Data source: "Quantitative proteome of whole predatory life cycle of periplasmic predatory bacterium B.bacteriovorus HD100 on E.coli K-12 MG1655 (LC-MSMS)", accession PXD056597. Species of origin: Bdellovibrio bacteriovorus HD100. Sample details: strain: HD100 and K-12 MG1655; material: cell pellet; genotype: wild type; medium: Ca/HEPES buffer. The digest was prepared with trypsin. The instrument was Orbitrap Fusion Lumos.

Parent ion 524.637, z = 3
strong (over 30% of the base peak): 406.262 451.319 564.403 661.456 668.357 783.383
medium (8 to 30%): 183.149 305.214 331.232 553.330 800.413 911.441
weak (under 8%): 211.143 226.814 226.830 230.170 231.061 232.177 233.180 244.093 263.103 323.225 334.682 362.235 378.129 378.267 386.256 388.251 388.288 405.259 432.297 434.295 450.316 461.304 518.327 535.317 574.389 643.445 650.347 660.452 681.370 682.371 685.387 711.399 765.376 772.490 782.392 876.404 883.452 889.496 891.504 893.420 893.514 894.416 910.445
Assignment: (+304.21)-TFDDQPIK(+304.21)
Reliability: very high
Modifications: a TMTpro tag on the N-terminus and a TMTpro tag on K8
Molecular formula: C59[13C]14H116N12[15N]4O21
Calculated monoisotopic mass: 1570.8852 Da
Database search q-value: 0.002
Source protein: Uncharacterized protein (Bd2683, Q6MJT5)
Location: 47-54
Species: Bdellovibrio bacteriovorus
Measured neutral mass: 1570.889 Da
Peaks accounted for: 451.319 (y1) | 564.403 (y2) | 661.456 (y3) | 331.232 (y3^2) | 406.262 (b1) | 553.330 (b2) | 668.357 (b3) | 783.383 (b4) | 911.441 (b5) | 434.295 (y1-17) | 643.445 (y3-18) | 772.490 (y4-17) | 535.317 (b2-18) | 650.347 (b3-18) | 765.376 (b4-18) | 894.416 (b5-17) | 378.267 (a1) | 883.452 (a5) | 183.149 (internal PI-28) | 211.143 (internal PI) | 231.061 (internal DD) | 244.093 (internal DQ) | 263.103 (internal FD) | 378.129 (internal FDD) | 305.214 (cleaved tag)